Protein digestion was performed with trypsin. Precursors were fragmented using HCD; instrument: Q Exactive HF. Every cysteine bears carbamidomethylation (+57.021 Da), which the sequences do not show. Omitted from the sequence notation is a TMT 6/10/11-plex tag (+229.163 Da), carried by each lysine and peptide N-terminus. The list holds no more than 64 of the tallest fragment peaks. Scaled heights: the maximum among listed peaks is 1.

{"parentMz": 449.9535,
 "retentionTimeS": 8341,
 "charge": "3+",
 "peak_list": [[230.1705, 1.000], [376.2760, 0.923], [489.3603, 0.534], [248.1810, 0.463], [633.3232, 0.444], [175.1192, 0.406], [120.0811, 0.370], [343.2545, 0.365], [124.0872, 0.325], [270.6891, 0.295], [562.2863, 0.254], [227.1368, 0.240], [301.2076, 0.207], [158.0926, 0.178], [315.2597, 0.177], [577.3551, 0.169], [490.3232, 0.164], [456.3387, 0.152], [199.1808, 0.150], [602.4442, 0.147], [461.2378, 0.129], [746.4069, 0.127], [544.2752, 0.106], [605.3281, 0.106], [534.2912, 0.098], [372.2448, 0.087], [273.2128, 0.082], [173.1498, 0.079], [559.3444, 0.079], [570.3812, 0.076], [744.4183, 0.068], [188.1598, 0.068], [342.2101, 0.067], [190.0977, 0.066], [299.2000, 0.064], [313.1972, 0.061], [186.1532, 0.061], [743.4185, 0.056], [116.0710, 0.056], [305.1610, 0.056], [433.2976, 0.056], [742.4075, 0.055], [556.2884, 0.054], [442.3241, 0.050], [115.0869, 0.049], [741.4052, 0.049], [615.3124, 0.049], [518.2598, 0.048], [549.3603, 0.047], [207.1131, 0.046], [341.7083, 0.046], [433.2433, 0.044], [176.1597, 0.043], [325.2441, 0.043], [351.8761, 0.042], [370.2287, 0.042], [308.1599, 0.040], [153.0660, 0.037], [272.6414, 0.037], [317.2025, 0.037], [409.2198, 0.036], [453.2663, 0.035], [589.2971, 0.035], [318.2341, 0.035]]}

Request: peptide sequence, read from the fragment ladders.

Neutral precursor mass: 1346.839 Da, from m/z 449.9535 at charge 3+.

From the C-terminus, the y series, with water plus one proton (19.018) as its origin:
y1 376.2760: +357.2582 = K(+229.16)
y2 489.3603: +113.0843 = L/I
y3 602.4442: +113.0839 = L/I
From the last y ion to the intact peptide (MH+): 745.40 = an open gap

b ladder, starting at 1.007 for a proton, read from the N-terminus:
b1 301.2076: +300.2003 = A with the terminal +229.16
b2 461.2378: +160.0302 = C(+57.02)
b3 562.2863: +101.0485 = T
b4 633.3232: +71.0369 = A
b5 746.4069: +113.0837 = L/I
Whole peptide (MH+, less water) minus the last b ion: 583.43 = an open gap

The matched peptide reads ACTALLLK and has a calculated mass of 1346.836 Da. These steps cannot tell L from I.

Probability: 99%
Peak annotations: 230.1705: whole tag, 273.2128: a1, 301.2076: b1, 376.2760: y1, 433.2433: a2, 461.2378: b2, 489.3603: y2, 534.2912: a3, 544.2752: b3-H2O, 562.2863: b3, 602.4442: y3, 605.3281: a4, 615.3124: b4-H2O, 633.3232: b4, 746.4069: b5